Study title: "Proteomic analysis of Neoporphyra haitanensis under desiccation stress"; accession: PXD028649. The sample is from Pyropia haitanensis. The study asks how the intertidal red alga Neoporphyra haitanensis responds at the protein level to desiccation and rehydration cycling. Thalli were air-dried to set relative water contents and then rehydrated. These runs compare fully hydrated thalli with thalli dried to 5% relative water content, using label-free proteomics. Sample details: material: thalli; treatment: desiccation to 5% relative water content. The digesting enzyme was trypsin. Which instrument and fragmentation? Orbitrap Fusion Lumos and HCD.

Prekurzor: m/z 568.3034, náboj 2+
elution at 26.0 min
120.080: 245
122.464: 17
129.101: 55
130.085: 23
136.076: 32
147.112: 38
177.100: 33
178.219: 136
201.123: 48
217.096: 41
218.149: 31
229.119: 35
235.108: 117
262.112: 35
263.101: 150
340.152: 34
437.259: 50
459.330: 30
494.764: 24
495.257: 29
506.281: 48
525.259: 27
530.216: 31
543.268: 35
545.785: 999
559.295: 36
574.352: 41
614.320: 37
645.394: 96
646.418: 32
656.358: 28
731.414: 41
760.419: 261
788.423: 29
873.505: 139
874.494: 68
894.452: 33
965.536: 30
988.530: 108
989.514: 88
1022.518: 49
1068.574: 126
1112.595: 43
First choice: FDIDADKLAK (99%)
Modified residues: none; Chemical formula: C51H82N12O17; Precursor error: +0.1 ppm; Intensity explained: 45%; Cleavages seen: 8 of 9; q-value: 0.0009; Protein match: Uncharacterized protein (I4F81_008004, A0ACC3C6T6); Residues whose order the peaks leave open: K7-L8
Labelled peaks: 147.11 [y1] | 218.15 [y2] | 459.33 [y4] | 574.35 [y5] | 645.39 [y6] | 760.42 [y7] | 873.51 [y8] | 437.26 [y8(2+)] | 988.53 [y9] | 494.76 [y9(2+)] | 263.10 [b2] | 989.51 [b9] | 495.26 [b9(2+)] | 129.10 [y1-H2O] | 130.09 [y1-NH3] | 201.12 [y2-NH3] | 235.11 [a2] | 559.30 [parent-H2O(2+)] | 229.12 [int. DI] | 120.08 [imm(F)]